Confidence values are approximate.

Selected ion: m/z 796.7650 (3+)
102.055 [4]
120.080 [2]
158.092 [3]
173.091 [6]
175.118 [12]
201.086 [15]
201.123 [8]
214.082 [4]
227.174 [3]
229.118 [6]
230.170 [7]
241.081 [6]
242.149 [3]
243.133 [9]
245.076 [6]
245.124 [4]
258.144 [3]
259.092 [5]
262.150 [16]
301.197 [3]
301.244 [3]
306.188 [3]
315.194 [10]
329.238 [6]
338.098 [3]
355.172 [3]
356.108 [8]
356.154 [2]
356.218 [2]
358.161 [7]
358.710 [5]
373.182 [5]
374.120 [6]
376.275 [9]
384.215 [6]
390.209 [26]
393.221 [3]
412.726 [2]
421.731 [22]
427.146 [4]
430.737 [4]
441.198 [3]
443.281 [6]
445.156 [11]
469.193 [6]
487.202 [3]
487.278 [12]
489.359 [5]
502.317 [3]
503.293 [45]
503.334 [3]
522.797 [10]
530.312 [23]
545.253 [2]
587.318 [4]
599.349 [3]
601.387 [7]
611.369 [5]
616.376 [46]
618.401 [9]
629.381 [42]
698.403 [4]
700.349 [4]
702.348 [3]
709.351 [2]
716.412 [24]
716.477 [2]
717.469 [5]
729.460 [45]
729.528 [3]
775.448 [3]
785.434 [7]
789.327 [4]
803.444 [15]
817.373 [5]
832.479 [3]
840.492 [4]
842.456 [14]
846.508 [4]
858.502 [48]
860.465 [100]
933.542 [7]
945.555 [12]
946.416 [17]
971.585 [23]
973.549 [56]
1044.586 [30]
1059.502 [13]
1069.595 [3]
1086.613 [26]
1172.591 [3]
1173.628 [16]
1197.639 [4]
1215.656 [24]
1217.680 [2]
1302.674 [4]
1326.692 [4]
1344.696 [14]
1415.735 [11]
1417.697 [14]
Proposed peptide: (tmt)-VNSVSSGLAEEDLEILLQSR (99%)
Mods: a TMT 6/10/11-plex tag on the N-terminus
Molecular formula: C99[13C]4H175N26[15N]O37
Mass error: -0.6 ppm
Intensity explained: 80%
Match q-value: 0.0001
Species: Felis catus
Precursor neutral mass: 2387.273 Da
Order not shown by the fragments: none
Fragment matches: 102.055 -> imm(E); 158.092 -> y1-NH3; 173.091 -> int(AE-CO); 175.118 -> y1; 201.086 -> int(AE); 201.123 -> int(DL-CO); 227.174 -> int(IL); 229.118 -> int(DL); 230.170 -> tag ion; 241.081 -> int(EE-H2O); 242.149 -> int(LQ); 243.133 -> int(LE); 245.076 -> int(ED); 245.124 -> y2-NH3; 258.144 -> int(SGL); 259.092 -> int(EE); 262.150 -> y2; 301.244 -> a1; 329.238 -> b1; 356.108 -> int(EED-H2O); 356.218 -> int(LEI); 358.161 -> int(EDL); 373.182 -> y3-NH3; 374.120 -> int(EED); 390.209 -> y3; 443.281 -> b2; 445.156 -> int(AEED); 487.202 -> int(EEDL); 502.317 -> a3; 503.293 -> y4; 530.312 -> b3; 599.349 -> y5-NH3; 601.387 -> a4; 611.369 -> b4-H2O; 616.376 -> y5; 629.381 -> b4; 698.403 -> b5-H2O; 716.412 -> b5; 729.460 -> y6; 775.448 -> a6; 785.434 -> b6-H2O; 803.444 -> b6; 840.492 -> y7-H2O; 842.456 -> b7-H2O; 858.502 -> y7; 860.465 -> b7; 945.555 -> a8; 971.585 -> y8; 973.549 -> b8; 1044.586 -> b9; 1069.595 -> y9-NH3; 1086.613 -> y9; 1173.628 -> b10; 1197.639 -> y10-H2O; 1215.656 -> y10; 1302.674 -> b11; 1326.692 -> y11-H2O; 1344.696 -> y11; 1415.735 -> y12; 1417.697 -> b12

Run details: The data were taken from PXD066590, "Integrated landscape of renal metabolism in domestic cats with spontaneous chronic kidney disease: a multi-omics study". The biological material was derived from Felis catus. The sample: material: kidney cortex. The digestion used trypsin. The experiment used Orbitrap Fusion Lumos as its mass spectrometer.